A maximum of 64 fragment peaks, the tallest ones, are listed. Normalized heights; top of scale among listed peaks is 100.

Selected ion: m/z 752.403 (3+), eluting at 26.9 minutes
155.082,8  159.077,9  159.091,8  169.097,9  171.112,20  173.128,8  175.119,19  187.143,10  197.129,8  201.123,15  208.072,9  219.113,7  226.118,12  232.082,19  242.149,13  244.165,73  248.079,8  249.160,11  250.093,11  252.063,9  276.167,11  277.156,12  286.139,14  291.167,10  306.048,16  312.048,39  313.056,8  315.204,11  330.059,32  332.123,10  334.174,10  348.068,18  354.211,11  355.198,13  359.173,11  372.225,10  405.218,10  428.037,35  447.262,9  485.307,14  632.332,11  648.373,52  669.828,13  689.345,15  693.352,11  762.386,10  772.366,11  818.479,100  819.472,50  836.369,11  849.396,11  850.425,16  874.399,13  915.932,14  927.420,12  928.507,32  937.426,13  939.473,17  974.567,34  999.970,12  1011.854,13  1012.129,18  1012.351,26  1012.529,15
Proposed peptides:
  VADNPALKDDLEGVGLYIQPK: 0.99
Modifications: none
Formula: C101H163N25O33
Bond coverage: 10 of 20
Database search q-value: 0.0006
From protein: Myo-inositol-hexaphosphate 3-phosphohydrolase (CCNA_01353, A0A0H3C7P7)
Neutral mass: 2254.187 Da
Order taken from the database: V1-A2, P5-E12, G15-L16, P20-K21
Fragment annotation:
171.112,b2
244.165,y2
286.139,b3
334.174,internal GLY
354.211,y3-H2O
355.198,y3-NH3
372.225,y3
447.262,internal GLYI
485.307,y4
648.373,y5
669.828,b13++
818.479,y7
928.507,y17++
974.567,y9

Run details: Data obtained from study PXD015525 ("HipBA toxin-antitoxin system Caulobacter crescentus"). Sample organism: Caulobacter vibrioides NA1000. The study examines three hipBA toxin-antitoxin modules in Caulobacter crescentus and their role in antibiotic persistence and phosphorylation of aminoacyl-tRNA synthetases. These runs are an initial phosphoproteome of unstressed wild-type NA1000 in exponential growth, analysed as strong cation exchange fractions enriched for phosphopeptides. The proteins were cleaved with trypsin. These are HCD spectra acquired on Q Exactive.